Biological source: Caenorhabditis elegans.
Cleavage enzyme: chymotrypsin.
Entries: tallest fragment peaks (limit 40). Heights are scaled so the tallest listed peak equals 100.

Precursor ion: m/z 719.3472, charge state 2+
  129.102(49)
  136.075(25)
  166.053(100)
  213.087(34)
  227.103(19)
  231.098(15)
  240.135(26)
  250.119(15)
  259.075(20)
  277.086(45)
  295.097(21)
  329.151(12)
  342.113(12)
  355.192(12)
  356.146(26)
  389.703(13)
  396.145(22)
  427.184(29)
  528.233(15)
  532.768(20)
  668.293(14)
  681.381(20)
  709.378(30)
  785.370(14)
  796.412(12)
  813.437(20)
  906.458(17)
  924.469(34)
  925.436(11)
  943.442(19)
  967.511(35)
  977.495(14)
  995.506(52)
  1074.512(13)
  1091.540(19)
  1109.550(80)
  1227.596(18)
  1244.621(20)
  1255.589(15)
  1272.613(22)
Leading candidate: RTKEGHSQANYF
Certainty: firm, 99%
Mods: none | Error: +0.1 ppm | Species: Caenorhabditis elegans | Precursor neutral mass: 1436.680 Da
Peak identities:
136.08  imm(Y)
329.15  y_2
355.19  b_6^2+
389.70  b_7-H2O^2+
681.38  a_6
709.38  b_6
796.41  b_7
906.46  b_8-H2O
924.47  b_8
967.51  a_9
977.50  b_9-H2O
995.51  b_9
1091.54  b_10-H2O
1109.55  b_10
1244.62  a_11
1255.59  b_11-NH3
1272.61  b_11